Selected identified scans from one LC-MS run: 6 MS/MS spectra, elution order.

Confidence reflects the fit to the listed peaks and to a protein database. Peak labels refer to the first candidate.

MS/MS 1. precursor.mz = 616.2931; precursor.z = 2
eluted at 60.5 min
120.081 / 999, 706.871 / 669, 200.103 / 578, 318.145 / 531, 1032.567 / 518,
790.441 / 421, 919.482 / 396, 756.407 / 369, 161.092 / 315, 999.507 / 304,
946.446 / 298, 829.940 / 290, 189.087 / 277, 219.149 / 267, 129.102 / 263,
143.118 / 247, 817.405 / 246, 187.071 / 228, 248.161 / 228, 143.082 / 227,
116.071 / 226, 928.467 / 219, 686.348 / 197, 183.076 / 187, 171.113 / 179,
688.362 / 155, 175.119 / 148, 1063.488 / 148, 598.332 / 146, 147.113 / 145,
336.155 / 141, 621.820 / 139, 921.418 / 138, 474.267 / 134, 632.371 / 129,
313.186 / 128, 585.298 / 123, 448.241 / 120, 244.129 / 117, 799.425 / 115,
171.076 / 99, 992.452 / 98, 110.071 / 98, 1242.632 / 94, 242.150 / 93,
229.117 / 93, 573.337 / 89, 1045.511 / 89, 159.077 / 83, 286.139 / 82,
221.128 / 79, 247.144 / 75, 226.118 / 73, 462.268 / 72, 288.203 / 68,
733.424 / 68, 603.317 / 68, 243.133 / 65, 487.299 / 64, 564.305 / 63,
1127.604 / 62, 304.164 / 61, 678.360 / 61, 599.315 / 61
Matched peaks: 946.446 is y8, 817.405 is y7, 187.071 is b2, 688.362 is y6, 175.119 is y1, 474.267 is y4, 573.337 is y5, 1045.511 is y9, 159.077 is a2, 286.139 is b3, 288.203 is y2
Rank 1: GEVEEDVGELR
Confidence: highly likely, 90%
PTMs: none
Likely also present: STFVGIDKAEITHAETK, charge 3, m/z 616.32; its peaks: 147.113 is y1, 189.087 is b2, 248.161 is y2, 336.155 is b3, 448.241 is y4, 585.298 is y5, 686.348 is y6, 799.425 is y7, 919.482 is b9, 928.467 is y8, 999.507 is y9, 1127.604 is y10, 1242.632 is y11

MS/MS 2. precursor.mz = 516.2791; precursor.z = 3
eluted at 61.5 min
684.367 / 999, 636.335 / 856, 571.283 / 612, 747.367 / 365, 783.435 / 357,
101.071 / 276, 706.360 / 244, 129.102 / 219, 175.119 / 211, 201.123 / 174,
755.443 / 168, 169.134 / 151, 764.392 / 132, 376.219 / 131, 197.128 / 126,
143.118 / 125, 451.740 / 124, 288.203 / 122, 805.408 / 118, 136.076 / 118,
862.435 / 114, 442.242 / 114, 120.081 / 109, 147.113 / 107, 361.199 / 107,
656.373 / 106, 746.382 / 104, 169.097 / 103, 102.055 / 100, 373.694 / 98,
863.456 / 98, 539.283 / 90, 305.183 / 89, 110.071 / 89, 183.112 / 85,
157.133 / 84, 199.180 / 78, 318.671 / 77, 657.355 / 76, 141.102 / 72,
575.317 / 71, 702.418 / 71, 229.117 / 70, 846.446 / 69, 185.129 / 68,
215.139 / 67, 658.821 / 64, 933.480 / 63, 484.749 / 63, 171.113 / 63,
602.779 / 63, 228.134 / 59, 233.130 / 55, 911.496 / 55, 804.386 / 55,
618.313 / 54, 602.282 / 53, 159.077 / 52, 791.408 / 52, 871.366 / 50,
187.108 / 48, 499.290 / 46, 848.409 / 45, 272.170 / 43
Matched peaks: 684.367 is b6, 636.335 is y6, 571.283 is b5, 747.367 is y7-NH3, 783.435 is b7, 101.071 is imm(Q), 129.102 is y1-H2O, 755.443 is a7, 764.392 is y7, 376.219 is y4, 143.118 is internal AV-CO, 136.076 is imm(Y), 442.242 is b4, 147.113 is y1, 656.373 is a6, 746.382 is y7-H2O, 102.055 is imm(E), 373.694 is y7-H2O++, 863.456 is y8, 539.283 is y5, 305.183 is y3, 318.671 is y6++, 171.113 is internal AV, 228.134 is internal VQ, 911.496 is b8, 159.077 is internal GT
Rank 1: RAVDELVQPYAGTK
Confidence: almost certain, 99%
PTMs: none

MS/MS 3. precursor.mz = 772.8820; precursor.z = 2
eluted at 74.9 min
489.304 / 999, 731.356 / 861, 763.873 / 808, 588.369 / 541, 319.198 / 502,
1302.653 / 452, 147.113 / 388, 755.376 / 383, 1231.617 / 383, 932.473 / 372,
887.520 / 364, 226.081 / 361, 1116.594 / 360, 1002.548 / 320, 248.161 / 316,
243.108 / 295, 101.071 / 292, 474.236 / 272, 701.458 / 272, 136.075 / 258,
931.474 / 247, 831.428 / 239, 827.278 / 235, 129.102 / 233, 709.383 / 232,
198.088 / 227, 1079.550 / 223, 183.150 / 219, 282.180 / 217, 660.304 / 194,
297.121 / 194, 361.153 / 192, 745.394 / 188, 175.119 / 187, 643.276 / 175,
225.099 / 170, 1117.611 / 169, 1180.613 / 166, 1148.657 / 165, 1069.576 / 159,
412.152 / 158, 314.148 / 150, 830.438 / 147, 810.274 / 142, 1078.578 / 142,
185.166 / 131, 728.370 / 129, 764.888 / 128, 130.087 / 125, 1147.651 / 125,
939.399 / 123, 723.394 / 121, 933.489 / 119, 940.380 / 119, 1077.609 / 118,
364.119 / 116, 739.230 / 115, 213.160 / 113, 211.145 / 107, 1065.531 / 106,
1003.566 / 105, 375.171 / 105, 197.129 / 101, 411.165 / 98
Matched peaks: 489.304 is y5, 763.873 is precursor-H2O++, 588.369 is y6, 319.198 is y3, 1302.653 is y13, 147.113 is y1, 1231.617 is y12, 887.520 is y9, 226.081 is b2-NH3, 1116.594 is y11, 1002.548 is y10, 248.161 is y2, 243.108 is b2, 101.071 is a1, 701.458 is y7, 827.278 is b8-NH3, 129.102 is y1-H2O, 297.121 is b3-NH3, 225.099 is b2-H2O, 314.148 is b3, 185.166 is internal LV-CO, 130.087 is y1-NH3, 213.160 is internal LV, 411.165 is b4-H2O
Rank 1: QNADNDDALVGLATK
Confidence: almost certain, 99%
PTMs: none

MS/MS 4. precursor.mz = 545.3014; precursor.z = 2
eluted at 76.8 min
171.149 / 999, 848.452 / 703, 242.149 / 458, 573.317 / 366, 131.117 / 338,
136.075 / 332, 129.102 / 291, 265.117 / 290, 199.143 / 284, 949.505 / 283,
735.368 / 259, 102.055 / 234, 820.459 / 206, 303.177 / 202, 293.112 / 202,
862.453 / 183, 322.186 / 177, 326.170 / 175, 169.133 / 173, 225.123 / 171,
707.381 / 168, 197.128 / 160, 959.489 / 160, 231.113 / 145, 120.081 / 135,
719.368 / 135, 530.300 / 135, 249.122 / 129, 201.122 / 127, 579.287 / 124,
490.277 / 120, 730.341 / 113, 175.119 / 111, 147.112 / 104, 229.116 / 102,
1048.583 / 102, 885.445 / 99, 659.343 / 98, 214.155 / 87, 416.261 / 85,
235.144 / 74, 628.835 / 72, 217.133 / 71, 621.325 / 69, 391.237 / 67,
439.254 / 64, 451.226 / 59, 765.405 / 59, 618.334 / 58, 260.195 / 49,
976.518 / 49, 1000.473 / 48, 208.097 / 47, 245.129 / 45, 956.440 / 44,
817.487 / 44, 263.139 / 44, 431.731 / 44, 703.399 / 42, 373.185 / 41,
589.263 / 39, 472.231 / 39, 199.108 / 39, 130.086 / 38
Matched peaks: 848.452 is y7, 242.149 is b2, 129.102 is y1-H2O, 735.368 is y6, 102.055 is imm(E), 225.123 is b2-NH3, 959.489 is y8-NH3, 147.112 is y1, 214.155 is a2, 621.325 is y5, 391.237 is y3, 260.195 is y2, 976.518 is y8, 130.086 is y1-NH3
Rank 1: LQINTEMLK
Confidence: almost certain, 99%
PTMs: none
Likely also present: VVYEPVELKQEFR, charge 3, m/z 545.96; its peaks: 175.119 is y1, 199.143 is b2, 322.186 is y2, 451.226 is y3, 579.287 is y4, 707.381 is y5, 820.459 is y6, 949.505 is y7

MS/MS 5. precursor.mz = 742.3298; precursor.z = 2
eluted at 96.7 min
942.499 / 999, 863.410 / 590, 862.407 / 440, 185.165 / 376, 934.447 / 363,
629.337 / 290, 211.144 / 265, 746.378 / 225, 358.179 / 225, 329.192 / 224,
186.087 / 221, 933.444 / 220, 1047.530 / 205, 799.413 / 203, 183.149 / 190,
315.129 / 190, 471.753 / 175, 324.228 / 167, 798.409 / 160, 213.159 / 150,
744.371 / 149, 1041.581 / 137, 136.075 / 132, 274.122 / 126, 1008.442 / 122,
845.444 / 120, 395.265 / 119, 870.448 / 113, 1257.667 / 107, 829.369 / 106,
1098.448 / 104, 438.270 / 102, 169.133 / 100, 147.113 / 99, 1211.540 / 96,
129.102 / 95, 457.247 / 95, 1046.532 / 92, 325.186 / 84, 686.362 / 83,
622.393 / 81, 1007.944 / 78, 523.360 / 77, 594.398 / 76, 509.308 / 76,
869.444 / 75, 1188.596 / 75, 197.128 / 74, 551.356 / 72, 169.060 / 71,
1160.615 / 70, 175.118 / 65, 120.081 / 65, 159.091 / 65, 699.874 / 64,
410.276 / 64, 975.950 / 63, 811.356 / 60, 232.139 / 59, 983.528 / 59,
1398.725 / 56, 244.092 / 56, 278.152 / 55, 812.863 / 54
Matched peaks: 329.192 is y3, 274.122 is b2, 175.118 is y1, 120.081 is imm(F), 232.139 is y2
Rank 1: IC[+57.0215]LGC[+57.0215]MTFGDPGR
Confidence: highly likely, 90%
PTMs: carbamidomethylation on C2 and carbamidomethylation on C5
Likely also present: GGLPLLAPM[+15.9949]SEVAGR, charge 2, m/z 742.40; its peaks: 325.186 is b4, 438.270 is b5, 551.356 is b6, 622.393 is b7, 862.407 is y8, 933.444 is y9, 1046.532 is y10

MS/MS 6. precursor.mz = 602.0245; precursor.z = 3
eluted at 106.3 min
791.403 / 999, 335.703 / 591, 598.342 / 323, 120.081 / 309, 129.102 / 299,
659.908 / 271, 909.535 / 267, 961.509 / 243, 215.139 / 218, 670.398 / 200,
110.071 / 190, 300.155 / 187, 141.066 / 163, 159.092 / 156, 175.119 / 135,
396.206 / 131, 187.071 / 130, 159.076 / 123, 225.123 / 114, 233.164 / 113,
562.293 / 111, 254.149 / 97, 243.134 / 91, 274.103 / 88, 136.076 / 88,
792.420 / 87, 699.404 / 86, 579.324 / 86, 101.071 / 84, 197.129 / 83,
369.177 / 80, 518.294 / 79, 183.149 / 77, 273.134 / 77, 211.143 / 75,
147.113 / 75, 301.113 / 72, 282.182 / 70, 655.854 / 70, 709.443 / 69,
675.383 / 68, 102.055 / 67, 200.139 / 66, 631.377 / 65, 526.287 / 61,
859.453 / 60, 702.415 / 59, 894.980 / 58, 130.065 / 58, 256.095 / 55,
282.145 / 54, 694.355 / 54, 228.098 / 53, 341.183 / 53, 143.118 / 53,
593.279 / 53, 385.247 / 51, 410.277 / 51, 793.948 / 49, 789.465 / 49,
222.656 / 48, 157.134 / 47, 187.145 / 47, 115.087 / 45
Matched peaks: 129.102 is y1-H2O, 659.908 is y13++, 909.535 is y9, 274.103 is b3, 699.404 is y7, 369.177 is b4-H2O, 147.113 is y1, 709.443 is y14++, 200.139 is y2-H2O, 256.095 is b3-H2O, 793.948 is b16++
Rank 1: DGTIVPLAKPLPLVDGAK
Confidence: highly likely, 90%
PTMs: none
Likely also present: ELGLPDSFIGR, charge 2, m/z 602.32; its peaks: 175.119 is y1, 243.134 is b2, 300.155 is b3, 579.324 is y5, 694.355 is y6, 791.403 is y7, 961.509 is y9

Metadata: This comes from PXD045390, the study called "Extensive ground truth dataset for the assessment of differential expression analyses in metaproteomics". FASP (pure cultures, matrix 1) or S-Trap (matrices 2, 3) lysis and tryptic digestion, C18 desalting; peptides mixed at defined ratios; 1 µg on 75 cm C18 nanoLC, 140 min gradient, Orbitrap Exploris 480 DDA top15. Digestion enzyme: trypsin. Instrument = Orbitrap Exploris 480; fragmentation = HCD.